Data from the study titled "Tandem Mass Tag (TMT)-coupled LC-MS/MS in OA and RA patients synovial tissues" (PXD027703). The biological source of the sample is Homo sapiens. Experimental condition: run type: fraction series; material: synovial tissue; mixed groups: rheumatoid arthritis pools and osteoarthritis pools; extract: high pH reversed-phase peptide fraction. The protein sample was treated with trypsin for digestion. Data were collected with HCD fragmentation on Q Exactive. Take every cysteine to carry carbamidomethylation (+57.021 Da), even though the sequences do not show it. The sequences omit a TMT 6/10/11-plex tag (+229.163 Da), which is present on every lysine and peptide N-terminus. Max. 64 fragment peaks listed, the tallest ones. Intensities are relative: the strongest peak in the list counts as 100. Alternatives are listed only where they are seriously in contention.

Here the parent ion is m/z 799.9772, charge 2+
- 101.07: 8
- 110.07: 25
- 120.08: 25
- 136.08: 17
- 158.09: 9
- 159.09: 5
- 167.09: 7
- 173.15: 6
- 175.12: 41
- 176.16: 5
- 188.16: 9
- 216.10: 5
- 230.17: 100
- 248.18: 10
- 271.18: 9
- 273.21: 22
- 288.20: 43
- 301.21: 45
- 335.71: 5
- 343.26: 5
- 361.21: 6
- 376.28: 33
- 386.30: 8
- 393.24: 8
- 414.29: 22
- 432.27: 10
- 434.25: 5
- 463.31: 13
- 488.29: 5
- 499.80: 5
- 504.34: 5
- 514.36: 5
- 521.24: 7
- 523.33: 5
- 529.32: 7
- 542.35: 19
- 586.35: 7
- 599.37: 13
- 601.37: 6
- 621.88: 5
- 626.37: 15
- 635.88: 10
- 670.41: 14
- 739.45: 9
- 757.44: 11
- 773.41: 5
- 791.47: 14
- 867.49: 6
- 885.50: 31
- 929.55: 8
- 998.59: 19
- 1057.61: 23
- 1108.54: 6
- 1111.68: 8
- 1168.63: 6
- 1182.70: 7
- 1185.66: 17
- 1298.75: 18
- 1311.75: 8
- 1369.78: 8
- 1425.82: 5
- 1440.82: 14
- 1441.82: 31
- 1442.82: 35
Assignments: 175.12 y1 +R, 288.20 y2 +I, 488.29 y4 +AE, 601.37 y5 +I, 929.55 y8 +SQI, 1057.61 y10 +GA, 1185.66 y11 +Q, 1298.75 y12 +L, 301.21 b1 +A, 414.29 b2 +L, 542.35 b3 +Q, 599.37 b4 +G, 670.41 b5 +A, 757.44 b6 +S, 885.50 b7 +Q, 998.59 b8 +I, 1111.68 b9 +I, 1182.70 b10 +A, 1311.75 b11 +E, 158.09 y1-NH3, 271.18 y2-NH3, 1168.63 y11-NH3, 867.49 b7-H2O, 273.21 a1, 386.30 a2, 514.36 a3, 791.47 parent-NH3 2+, 216.10 int. SQ, 101.07 immonium Q, 230.17 whole tag
Best candidate: ALQGASQIIAEIR - 99%
Formula: C67[13C]4H124N19[15N]O21
Theoretical neutral mass: 1597.9354 Da
Precursor error: +2.8 ppm
Share of listed intensity explained: 60%
Bond coverage: 12 of 12
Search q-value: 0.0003
Source protein: Dynamin-1-like protein (DNM1L, O00429)
Species: Homo sapiens